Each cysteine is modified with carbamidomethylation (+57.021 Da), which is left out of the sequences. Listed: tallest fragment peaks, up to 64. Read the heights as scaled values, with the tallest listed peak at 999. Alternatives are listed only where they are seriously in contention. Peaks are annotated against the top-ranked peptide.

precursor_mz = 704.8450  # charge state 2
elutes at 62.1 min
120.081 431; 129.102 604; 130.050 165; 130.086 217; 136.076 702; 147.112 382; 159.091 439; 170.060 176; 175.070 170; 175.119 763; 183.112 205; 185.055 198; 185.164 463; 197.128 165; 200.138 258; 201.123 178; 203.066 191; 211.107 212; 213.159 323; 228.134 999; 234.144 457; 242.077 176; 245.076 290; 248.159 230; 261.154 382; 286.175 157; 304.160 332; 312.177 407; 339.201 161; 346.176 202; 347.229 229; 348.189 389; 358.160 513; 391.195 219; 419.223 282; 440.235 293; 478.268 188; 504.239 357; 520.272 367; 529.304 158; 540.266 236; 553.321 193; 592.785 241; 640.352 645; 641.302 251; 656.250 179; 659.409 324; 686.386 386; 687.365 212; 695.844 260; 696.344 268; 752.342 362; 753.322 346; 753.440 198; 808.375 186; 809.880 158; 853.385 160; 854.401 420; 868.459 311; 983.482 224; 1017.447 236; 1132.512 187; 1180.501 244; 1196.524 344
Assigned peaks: 175.119: y1 +R, 312.177: y2 +H, 440.235: y3 +Q, 553.321: y4 +L, 640.352: y5 +S, 753.440: y6 +L, 868.459: y7 +D, 983.482: y8 +D, 592.785: y11^2 +GGS, 656.250: b7, 197.128: a2, 695.844: precursor-H2O^2, 228.134: internal IGG, 696.344: precursor-H2O^2 iso1
Rank 1: (pyro)-QIGGSDDLSLQHR
Probability correct: 0.99
Modified residues: cyclisation to pyroglutamate on the N-terminus
Elemental formula: C58H93N19O22
Monoisotopic mass: 1407.6743 Da
Mass error: +0.8 ppm
Bonds covered: 9 of 12
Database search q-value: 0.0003
Protein match: Nucleoporin Nup133/Nup155-like N-terminal domain-containing protein (AXG93_4031s1120, A0A176WFD6)
Position in protein: 1162-1174
Observed mass: 1407.675 Da
Residues the ladder does not order: Q1-I2, G3-S5

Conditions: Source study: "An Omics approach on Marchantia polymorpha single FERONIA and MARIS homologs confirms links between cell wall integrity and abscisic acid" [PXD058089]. Source species: Marchantia polymorpha. enzyme=trypsin. Spectra were acquired by HCD fragmentation; the instrument was Q Exactive Plus.